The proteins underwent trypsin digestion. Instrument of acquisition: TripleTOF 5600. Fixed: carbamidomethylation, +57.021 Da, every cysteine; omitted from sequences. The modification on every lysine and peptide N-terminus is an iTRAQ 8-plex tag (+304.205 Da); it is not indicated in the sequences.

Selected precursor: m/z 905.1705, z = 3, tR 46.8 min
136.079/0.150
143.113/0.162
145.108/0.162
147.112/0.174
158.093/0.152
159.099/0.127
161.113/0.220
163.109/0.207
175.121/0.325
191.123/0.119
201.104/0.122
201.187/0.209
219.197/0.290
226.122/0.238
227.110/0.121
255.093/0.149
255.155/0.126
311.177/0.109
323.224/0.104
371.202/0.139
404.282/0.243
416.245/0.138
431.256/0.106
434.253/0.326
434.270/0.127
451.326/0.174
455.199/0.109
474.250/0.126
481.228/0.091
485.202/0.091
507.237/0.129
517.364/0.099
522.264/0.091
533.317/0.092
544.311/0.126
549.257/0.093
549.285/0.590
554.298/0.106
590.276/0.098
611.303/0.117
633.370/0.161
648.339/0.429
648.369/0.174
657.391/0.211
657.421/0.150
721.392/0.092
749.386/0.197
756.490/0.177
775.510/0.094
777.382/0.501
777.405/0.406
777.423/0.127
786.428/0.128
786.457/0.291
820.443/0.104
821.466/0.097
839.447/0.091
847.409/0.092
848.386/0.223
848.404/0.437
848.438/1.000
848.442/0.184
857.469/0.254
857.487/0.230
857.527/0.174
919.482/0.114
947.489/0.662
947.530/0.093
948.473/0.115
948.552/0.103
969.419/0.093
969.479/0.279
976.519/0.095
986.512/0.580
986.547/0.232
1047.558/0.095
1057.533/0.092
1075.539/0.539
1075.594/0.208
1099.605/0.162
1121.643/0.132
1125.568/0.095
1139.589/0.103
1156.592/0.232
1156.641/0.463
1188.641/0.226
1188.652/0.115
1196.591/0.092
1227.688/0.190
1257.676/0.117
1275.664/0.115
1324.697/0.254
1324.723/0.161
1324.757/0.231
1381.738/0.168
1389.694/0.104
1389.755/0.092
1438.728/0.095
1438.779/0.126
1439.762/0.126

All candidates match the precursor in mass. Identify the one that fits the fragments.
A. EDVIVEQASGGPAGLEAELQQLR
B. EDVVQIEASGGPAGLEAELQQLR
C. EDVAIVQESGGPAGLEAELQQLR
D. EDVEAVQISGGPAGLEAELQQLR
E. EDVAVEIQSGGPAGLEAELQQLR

The answer is D.

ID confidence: 0.99
Interpreted peaks:
848.438,b5
947.489,b6
549.285,b2
986.512,y8
1075.539,b7
777.382,b4
1156.641,y10
648.339,b3
434.253,b1
175.121,y1
786.457,y6
857.487,y7
1188.641,b8
657.391,y5
1227.688,y11
1381.738,y13
1099.605,y9
1324.723,y12
158.093,y1-NH3
544.311,y4
1438.779,y14
1257.676,b9-H2O
1275.664,b9
1389.694,b11
1139.589,y10-NH3
1047.558,a7
1057.533,b7-H2O